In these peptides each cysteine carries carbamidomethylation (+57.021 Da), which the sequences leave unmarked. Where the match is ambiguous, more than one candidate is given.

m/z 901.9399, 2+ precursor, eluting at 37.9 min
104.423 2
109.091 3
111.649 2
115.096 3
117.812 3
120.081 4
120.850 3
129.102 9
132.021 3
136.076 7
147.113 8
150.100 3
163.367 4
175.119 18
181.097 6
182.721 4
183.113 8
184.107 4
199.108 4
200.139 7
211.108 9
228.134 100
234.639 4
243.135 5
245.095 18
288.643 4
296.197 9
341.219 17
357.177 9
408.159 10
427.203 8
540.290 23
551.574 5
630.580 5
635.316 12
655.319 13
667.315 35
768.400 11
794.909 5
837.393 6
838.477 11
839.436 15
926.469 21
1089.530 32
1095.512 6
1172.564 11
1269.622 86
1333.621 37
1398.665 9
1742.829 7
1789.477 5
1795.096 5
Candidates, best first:
1. LNIEPM[Oxidation]YSALDIHDR (99%)
Mods: oxidation on M6
Molecular formula: C78H123N21O26S
Calculated mass: 1801.8669 Da
Mass error: -0.9 ppm
Matched intensity: 78%
Cleavages seen: 11 of 14
Precursor neutral mass: 1801.865 Da
Order not fixed by the main ion series: L1-N2, P5-M6, H13-D14
Fragment annotation: 228.134 -> b2; 1269.622 -> y11-64; 1333.621 -> y11; 667.315 -> y11^2+; 1089.530 -> y9; 540.290 -> y4; 926.469 -> y8; 175.119 -> y1; 245.095 -> int(PM[Oxidation]); 341.219 -> b3; 839.436 -> y7; 655.319 -> y5; 635.316 -> y11-64^2+; 1172.564 -> y10-64; 768.400 -> y6; 408.159 -> int(PM[Oxidation]Y); 357.177 -> int(NIE); 211.108 -> b2-17; 1398.665 -> y12-64; 427.203 -> y3; 200.139 -> a2; 136.076 -> Imm-Y; 243.135 -> int(IE)

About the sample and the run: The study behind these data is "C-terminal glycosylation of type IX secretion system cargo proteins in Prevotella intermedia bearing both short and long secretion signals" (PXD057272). The sample comes from Prevotella intermedia ATCC 25611 = DSM 20706. Experimental condition: strain: ATCC 25611; medium: brain-heart infusion and tryptic soy broth with hemin, vitamin K and cysteine; time: 24 h growth. The proteins were cleaved with trypsin. Recorded on Orbitrap Fusion Lumos.